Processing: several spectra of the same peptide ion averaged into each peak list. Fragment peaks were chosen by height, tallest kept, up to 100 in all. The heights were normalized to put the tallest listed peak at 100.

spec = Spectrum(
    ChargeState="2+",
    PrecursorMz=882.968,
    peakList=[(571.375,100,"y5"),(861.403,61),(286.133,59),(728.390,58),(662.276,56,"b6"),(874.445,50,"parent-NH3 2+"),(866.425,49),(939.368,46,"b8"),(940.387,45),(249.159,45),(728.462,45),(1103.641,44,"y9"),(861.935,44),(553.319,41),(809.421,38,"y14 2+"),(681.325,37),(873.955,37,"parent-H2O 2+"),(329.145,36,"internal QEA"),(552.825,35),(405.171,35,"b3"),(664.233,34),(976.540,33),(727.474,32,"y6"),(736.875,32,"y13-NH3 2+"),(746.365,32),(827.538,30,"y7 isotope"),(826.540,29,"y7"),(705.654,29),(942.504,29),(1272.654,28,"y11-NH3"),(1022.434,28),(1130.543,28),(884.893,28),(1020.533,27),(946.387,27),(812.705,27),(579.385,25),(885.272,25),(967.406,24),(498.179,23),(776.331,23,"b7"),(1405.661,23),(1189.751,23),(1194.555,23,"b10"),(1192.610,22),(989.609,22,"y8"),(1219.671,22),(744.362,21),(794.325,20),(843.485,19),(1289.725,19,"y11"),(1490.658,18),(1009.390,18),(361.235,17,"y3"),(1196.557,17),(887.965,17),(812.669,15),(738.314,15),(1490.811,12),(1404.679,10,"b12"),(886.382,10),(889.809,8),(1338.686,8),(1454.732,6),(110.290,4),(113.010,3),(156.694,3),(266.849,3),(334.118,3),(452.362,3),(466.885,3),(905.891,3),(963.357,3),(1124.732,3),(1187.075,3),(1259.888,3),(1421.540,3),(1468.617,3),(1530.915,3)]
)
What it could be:
1. FQEAADNYVRPLLTK: 0.99
Formula: C80H125N21O24 | Bonds covered: 9 of 14

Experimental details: The sample material stems from Zea mays. These are CID spectra.